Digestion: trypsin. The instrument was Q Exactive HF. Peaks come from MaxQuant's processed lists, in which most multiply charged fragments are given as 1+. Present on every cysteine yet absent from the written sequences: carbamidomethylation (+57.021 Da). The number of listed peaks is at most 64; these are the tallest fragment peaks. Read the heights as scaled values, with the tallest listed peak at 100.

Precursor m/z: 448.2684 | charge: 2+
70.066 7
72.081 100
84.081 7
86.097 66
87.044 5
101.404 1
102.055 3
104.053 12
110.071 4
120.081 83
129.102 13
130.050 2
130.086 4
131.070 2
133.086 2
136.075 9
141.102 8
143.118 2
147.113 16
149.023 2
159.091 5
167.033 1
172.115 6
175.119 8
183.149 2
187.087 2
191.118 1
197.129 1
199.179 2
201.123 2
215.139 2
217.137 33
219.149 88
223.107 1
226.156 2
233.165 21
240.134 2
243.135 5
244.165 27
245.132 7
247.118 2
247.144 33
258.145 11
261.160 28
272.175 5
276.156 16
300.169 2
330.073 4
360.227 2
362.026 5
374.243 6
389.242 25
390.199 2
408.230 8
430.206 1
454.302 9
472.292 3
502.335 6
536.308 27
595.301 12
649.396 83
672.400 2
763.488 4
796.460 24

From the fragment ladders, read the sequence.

The precursor ion (m/z 448.2684, charge 2+) has a neutral mass of 894.522 Da.

y series (read from the C-terminus; start 19.018, water plus a proton):
y1 147.113: +128.095 = K
y2 276.156: +129.043 = E
y3 389.242: +113.086 = L/I
y4 536.308: +147.066 = F
y5 649.396: +113.088 = L/I
y6 796.460: +147.064 = F
From: last y ion; to: whole peptide (MH+); difference: 99.07 = V

Start at 1.007 (a proton) and follow the b series from the N-terminus:
b2 247.144: +246.137 = a gap that may be F + V (this step gives no order)
b3 360.227: +113.083 = L/I

The spectrum is assigned to VFLFLEK, calculated mass 894.521 Da. The masses do not tell L from I, so that choice is not read from the ladders.

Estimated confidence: very strong
Assigned peaks: y1 147.113, y2 276.156, y3 389.242, y4 536.308, y5 649.396, y6 796.460, b2 247.144, b3 360.227, y1-H2O 129.102, y1-NH3 130.086, y2-H2O 258.145, a2 219.149, int. LE-CO 215.139, int. FL-CO 233.165, int. LE 243.135, int. FL 261.160, int. LFL 374.243, int. FLF 408.230, Imm-V 72.081, Imm-K-NH3 84.081, Imm-L/I 86.097, Imm-E 102.055, Imm-F 120.081